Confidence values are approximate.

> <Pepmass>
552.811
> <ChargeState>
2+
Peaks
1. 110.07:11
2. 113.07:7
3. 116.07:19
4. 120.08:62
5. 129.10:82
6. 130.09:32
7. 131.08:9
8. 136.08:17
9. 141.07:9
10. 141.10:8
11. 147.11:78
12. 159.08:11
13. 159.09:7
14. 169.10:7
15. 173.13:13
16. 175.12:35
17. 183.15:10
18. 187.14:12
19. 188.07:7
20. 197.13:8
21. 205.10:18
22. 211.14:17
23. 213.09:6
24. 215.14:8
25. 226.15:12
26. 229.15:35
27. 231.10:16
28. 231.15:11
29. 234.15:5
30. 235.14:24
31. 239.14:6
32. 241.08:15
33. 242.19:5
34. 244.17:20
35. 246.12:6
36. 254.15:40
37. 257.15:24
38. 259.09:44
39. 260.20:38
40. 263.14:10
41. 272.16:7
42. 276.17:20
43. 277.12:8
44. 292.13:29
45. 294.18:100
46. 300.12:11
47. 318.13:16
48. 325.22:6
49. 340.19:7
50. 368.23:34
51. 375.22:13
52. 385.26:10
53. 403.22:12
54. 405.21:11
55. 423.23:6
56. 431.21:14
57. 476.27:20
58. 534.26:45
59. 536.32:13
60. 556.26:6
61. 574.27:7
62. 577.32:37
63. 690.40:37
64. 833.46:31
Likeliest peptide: GTIE[Methyl]ITTDLK
Conf.: fairly confident
Alternative assignments: none
Modified residues: methylation on E4; Chemical formula: C48H85N11O18; Theoretical neutral mass: 1103.6074 Da; Bond coverage: 8 of 9; Protein: Large ribosomal subunit protein uL10 (p0, Q96TJ5); Protein positions: 148-157; Protein's organism: Neurospora crassa
Explained peaks: {"147.11": "y1", "260.20": "y2", "375.22": "y3", "476.27": "y4", "577.32": "y5", "690.40": "y6", "833.46": "y7", "159.08": "b2", "272.16": "b3", "129.10": "y1-H2O", "130.09": "y1-NH3", "242.19": "y2-H2O", "141.07": "b2-H2O", "254.15": "b3-H2O", "131.08": "a2", "244.17": "a3", "300.12": "internal-TTD-H2O", "318.13": "internal-TTD", "431.21": "internal-ITTD"}

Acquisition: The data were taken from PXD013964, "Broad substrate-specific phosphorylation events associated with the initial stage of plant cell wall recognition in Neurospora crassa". The biological source of the sample is Neurospora crassa. Proteolysis: trypsin. Mass spectrometer used: Q Exactive.